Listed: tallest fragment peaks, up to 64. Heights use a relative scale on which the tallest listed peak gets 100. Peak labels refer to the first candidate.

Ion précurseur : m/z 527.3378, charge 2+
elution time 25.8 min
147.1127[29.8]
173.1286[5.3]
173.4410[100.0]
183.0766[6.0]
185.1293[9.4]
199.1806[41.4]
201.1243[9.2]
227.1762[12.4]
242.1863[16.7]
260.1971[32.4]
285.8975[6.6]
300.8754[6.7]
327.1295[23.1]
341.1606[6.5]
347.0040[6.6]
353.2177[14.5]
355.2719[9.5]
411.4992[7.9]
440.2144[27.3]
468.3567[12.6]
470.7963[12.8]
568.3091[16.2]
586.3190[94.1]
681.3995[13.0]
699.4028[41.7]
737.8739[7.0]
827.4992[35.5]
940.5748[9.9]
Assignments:
147.1127: y1+
260.1971: y2+
586.3190: y5+
699.4028: y6+
827.4992: y7+
940.5748: y8+
470.7963: y8++
227.1762: b2+
355.2719: b3+
468.3567: b4+
242.1863: y2-H2O+
568.3091: y5-H2O+
681.3995: y6-H2O+
199.1806: a2+
327.1295: int PND
440.2144: int LPND
Top candidate: ILKLPNDIK - 0.99
Calculated monoisotopic mass: 1052.6594 Da
Share of listed intensity explained: 70%
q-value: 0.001
Protein match: Stage 0 sporulation protein,DNA-binding protein Spo0J-like (CD630_36730, Q181S5)
Measured neutral mass: 1052.661 Da

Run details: The biological source of the sample is Clostridioides difficile 630. Conditions of this sample: strain: 630; material: cell lysate; extract: RNA-bait pull-down eluate (streptavidin beads). The enzyme used for digestion was trypsin. Acquired on Orbitrap Fusion with HCD.